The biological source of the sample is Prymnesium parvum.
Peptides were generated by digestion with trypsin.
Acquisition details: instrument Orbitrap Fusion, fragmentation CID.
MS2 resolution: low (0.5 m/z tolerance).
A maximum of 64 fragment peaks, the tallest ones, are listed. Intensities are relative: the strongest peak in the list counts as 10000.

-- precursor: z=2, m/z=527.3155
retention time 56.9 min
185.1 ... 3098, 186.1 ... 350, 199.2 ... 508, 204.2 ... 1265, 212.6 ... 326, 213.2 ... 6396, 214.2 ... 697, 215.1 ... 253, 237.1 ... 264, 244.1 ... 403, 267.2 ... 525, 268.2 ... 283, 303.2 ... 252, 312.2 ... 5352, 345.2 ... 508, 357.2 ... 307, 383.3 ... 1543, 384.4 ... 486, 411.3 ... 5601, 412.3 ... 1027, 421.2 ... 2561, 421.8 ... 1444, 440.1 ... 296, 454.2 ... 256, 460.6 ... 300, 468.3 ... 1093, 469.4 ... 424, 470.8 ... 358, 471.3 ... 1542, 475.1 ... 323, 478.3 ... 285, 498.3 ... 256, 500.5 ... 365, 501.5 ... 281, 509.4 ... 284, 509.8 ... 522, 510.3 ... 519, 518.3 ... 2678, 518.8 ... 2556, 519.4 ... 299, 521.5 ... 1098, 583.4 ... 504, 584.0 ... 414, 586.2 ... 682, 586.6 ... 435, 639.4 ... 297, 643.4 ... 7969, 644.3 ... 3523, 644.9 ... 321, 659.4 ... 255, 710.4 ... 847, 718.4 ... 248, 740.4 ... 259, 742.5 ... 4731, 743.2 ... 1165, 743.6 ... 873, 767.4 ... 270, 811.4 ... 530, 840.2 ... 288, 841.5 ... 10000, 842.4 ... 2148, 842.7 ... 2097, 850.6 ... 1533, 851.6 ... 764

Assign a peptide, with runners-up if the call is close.
LVVVGDPAVGK [0.99]

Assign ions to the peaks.
185.1 a2; 204.2 y2; 213.2 b2; 303.2 y3; 312.2 b3; 357.2 y4-NH3; 383.3 a4; 411.3 b4; 412.3 b4 M+1; 421.2 y9^2+; 468.3 b5; 469.4 b5 M+1; 470.8 y10^2+; 471.3 y5; 518.3 prec-H2O^2+; 583.4 b6; 643.4 y7; 644.3 y7 M+1; 742.5 y8; 841.5 y9; 842.4 y9 M+1; 850.6 b9; 851.6 b9 M+1